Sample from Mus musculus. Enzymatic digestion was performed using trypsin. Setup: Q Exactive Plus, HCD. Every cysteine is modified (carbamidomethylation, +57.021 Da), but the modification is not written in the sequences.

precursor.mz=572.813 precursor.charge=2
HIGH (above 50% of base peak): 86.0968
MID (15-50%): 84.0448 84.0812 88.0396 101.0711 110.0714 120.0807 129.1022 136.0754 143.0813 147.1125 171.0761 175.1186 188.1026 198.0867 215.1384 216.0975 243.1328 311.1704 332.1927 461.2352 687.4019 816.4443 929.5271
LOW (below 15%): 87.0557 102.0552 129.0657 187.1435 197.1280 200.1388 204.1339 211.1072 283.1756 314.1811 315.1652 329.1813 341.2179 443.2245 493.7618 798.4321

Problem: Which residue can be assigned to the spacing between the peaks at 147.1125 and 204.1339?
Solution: Delta = 57.0214; match: glycine (G) (residue mass 57.0215).

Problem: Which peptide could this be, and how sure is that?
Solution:
- NTLEILEQGK 99%

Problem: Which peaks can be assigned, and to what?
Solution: 84.0448 -> immonium E-H2O | 84.0812 -> immonium K-NH3 | 86.0968 -> immonium L/I | 87.0557 -> a_1 | 101.0711 -> immonium Q | 102.0552 -> immonium E | 129.1022 -> y_1-H2O | 147.1125 -> y_1 | 187.1435 -> int(TL-CO) | 188.1026 -> a_2 | 197.1280 -> int(TL-H2O) | 198.0867 -> b_2-H2O | 204.1339 -> y_2 | 215.1384 -> int(TL) | 216.0975 -> b_2 | 243.1328 -> int(LE) | 311.1704 -> b_3-H2O | 314.1811 -> y_3-H2O | 315.1652 -> y_3-NH3 | 329.1813 -> b_3 | 332.1927 -> y_3 | 443.2245 -> y_4-H2O | 461.2352 -> y_4 | 687.4019 -> y_6 | 798.4321 -> y_7-H2O | 816.4443 -> y_7 | 929.5271 -> y_8

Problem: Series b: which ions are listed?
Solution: b2 and b3.

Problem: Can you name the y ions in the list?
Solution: y1, y2, y3, y4, y6, y7 and y8.

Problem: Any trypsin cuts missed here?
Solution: No site was missed.

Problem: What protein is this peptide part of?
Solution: Thiosulfate sulfurtransferase/rhodanese-like domain-containing protein 3 (Tstd3, Q9D0B5), residues 63 to 72.